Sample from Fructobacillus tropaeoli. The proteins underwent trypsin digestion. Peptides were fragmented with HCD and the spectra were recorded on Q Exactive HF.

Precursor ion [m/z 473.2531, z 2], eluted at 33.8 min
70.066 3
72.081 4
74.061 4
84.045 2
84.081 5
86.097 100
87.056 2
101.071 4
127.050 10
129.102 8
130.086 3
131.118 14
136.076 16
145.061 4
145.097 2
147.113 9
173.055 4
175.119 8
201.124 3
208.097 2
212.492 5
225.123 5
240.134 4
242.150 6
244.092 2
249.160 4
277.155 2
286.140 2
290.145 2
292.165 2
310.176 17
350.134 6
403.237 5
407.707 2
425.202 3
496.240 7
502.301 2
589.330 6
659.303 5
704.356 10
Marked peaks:
- 175.119: y1
- 290.145: y2
- 502.301: y4
- 589.330: y5
- 704.356: y6
- 242.150: b2
- 407.707: y7-H2O^2
- 225.123: b2-NH3
- 244.092: QD internal
- 72.081: imm V
- 84.045: imm Q-NH3
- 86.097: imm L/I
- 101.071: imm Q
Potential peptides:
  LQDSVLDR - confident, 99%
Formula: C39H68N12O15
Monoisotopic mass: 944.4927 Da
Error: -1.1 ppm
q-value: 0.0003
Probably co-isolated: GDLYADYK [z=2] - y1 147.113, b2 173.055, b3 286.140, y2 310.176, y3 425.202, y4 496.240, y5 659.303